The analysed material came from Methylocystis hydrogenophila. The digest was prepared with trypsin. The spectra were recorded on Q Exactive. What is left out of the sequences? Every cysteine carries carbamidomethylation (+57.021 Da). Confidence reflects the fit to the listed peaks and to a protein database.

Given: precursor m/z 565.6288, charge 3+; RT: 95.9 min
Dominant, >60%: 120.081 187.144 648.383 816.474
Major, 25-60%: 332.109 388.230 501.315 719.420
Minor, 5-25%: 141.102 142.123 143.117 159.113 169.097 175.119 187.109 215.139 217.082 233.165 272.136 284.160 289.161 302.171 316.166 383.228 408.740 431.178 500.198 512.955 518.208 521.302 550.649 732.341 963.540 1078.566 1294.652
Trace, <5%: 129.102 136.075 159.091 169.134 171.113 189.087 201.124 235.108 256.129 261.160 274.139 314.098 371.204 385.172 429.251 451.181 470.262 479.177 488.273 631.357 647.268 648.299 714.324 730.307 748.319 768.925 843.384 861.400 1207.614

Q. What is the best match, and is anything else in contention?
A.
- TISVSEDFPAFIVNR - 99%

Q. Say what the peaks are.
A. 120.081 Imm-F, 141.102 int(PA-CO), 159.113 int(SV-CO), 169.097 int(PA), 175.119 y1, 187.109 int(SV), 187.144 a2, 189.087 int(SE-CO), 201.124 int(IS), 215.139 b2, 217.082 int(SE), 233.165 int(FI-CO), 256.129 int(SVS-H2O), 261.160 int(FI), 272.136 y2-NH3, 274.139 int(SVS), 284.160 b3-H2O, 289.161 y2, 302.171 b3, 314.098 int(SED-H2O), 316.166 int(FPA), 332.109 int(SED), 371.204 y3-NH3, 383.228 b4-H2O, 388.230 y3, 408.740 y7++, 429.251 int(PAFI), 431.178 int(VSED), 470.262 b5-H2O, 479.177 int(SEDF), 488.273 b5, 501.315 y4, 631.357 y5-NH3, 648.383 y5, 714.324 b7-H2O, 719.420 y6, 732.341 b7, 816.474 y7, 861.400 b8-H2O, 963.540 y8, 1078.566 y9, 1207.614 y10, 1294.652 y11

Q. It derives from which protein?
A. 3-hydroxybutyryl-CoA dehydrogenase (F7D13_09240, A0ABX6EIE6, Methylocystis rosea), residues 179 to 193; it is shared, with other genes numbering 1.

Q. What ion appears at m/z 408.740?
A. Identity of m/z 408.740: y7++ - the last 7 residues (PAFIVNR), charge 2+.

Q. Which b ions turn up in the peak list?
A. b2, b3, b5 and b7.

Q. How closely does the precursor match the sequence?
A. m/z (calc) = 565.6298; error = -1.7 ppm.